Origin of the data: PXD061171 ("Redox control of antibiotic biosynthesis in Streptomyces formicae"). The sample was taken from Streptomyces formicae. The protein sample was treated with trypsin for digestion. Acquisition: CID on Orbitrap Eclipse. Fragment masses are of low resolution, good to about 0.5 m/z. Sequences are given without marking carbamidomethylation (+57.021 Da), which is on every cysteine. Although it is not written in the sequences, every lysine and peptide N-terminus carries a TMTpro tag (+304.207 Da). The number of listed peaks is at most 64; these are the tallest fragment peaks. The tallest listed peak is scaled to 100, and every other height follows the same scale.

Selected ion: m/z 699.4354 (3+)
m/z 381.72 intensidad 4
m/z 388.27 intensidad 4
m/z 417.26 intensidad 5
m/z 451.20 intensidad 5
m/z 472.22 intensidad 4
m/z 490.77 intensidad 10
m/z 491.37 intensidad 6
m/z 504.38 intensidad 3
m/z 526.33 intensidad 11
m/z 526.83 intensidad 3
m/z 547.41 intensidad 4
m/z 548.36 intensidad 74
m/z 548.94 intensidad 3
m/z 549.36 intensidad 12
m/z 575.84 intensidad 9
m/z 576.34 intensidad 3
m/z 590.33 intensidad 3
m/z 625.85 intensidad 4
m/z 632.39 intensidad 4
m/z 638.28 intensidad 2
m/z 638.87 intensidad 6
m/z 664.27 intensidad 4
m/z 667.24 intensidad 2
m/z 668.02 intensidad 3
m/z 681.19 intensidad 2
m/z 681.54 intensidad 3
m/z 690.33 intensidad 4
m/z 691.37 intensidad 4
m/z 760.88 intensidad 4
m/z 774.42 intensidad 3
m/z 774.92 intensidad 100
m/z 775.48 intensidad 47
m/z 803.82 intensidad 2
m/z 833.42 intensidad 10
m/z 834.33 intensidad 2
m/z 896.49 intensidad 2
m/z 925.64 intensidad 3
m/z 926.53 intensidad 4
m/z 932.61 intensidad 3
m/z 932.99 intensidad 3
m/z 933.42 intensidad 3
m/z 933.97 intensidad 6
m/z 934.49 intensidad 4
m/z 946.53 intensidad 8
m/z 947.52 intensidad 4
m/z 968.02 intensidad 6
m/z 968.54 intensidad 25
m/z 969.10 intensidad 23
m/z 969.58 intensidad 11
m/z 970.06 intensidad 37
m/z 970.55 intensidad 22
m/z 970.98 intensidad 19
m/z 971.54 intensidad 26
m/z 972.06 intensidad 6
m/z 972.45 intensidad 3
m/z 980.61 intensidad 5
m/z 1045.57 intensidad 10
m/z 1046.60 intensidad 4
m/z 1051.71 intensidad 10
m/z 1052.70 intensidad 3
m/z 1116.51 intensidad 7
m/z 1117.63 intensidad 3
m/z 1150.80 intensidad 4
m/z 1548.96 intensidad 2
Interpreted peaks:
- 548.36: y2
- 980.61: y3
- 490.77: y3^2
- 1051.71: y4
- 526.33: y4^2
- 1150.80: y5
- 575.84: y5^2
- 632.39: y6^2
- 668.02: y7^2
- 833.42: b6
- 417.26: b6^2
- 946.53: b7
- 1045.57: b8
- 1116.51: b9
- 1548.96: b10
- 774.92: b10^2
- 834.33: b6 M+1
- 947.52: b7 M+1
- 1046.60: b8 M+1
- 1052.70: y4 M+1
- 1117.63: b9 M+1
Match: GEAEAALVAKPK
Confidence: 0.99
Modified residues: only the fixed ones | Molecular formula: C76[13C]21H165N17[15N]6O26 | Error: +1.0 ppm | Matched intensity: 45% | Backbone bonds with an ion: 6 of 11 | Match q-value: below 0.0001 | Protein: Leucine--tRNA ligase (leuS, A0A291Q861) | Observed mass: 2095.284 Da | Order not fixed by the main ion series: G1-A5, P11-K12